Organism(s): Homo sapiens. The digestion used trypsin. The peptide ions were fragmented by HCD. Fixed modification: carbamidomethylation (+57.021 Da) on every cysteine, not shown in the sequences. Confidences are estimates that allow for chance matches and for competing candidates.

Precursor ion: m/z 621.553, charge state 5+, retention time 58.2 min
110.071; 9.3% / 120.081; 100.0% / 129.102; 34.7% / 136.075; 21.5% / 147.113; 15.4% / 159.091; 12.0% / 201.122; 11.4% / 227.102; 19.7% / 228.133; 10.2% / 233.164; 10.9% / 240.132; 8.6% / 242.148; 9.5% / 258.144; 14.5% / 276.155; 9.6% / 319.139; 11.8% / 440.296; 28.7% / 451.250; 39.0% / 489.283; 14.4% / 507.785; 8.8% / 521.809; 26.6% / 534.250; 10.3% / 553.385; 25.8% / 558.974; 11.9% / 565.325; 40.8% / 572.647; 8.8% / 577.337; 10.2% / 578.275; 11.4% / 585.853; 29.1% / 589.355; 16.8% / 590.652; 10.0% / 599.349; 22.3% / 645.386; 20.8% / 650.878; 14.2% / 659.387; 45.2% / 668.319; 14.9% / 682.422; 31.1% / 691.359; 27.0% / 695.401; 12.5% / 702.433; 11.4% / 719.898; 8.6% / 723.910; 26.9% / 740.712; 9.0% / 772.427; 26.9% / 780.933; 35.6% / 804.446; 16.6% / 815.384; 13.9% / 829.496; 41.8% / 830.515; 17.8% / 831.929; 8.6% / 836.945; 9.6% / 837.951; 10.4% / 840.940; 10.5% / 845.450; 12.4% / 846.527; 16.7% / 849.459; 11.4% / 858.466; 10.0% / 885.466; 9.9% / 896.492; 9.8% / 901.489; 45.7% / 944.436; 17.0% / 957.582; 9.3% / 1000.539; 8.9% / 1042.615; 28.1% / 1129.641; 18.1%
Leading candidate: GRLIIEFKVNFPENGFLSPDKLSLLEK (prob. 0.90)
PTMs: none
Calculated mass: 3102.7118 Da
Share of listed intensity explained: 62%
Cleavages seen: 17 of 26
Protein: DnaJ homolog subfamily A member 1 (DNAJA1, P31689)
Protein's organism: Homo sapiens
Observed mass: 3102.729 Da
Stretches of unproven order: G1-I4, V9-N10, F16-L17, P19-K21, S23-L25
Peak assignments: {"120.081": "immonium F", "129.102": "y1-18", "147.113": "y1", "201.122": "LS internal", "227.102": "PE internal", "258.144": "y2-18", "276.155": "y2", "319.139": "NGF internal", "440.296": "b4", "489.283": "FKVN internal", "521.809": "y9^2+", "553.385": "b5", "565.325": "y10^2+", "577.337": "b10-17^2+", "585.853": "b10^2+", "589.355": "y5", "650.878": "b11-17^2+", "659.387": "b11^2+", "682.422": "b6", "695.401": "y12^2+", "702.433": "y6", "723.910": "y13^2+", "772.427": "b13^2+", "780.933": "y14^2+", "829.496": "b7", "836.945": "y15-17^2+", "845.450": "y15^2+", "849.459": "b15-17^2+", "885.466": "y16-17^2+", "957.582": "b8", "1042.615": "y9", "1129.641": "y10"}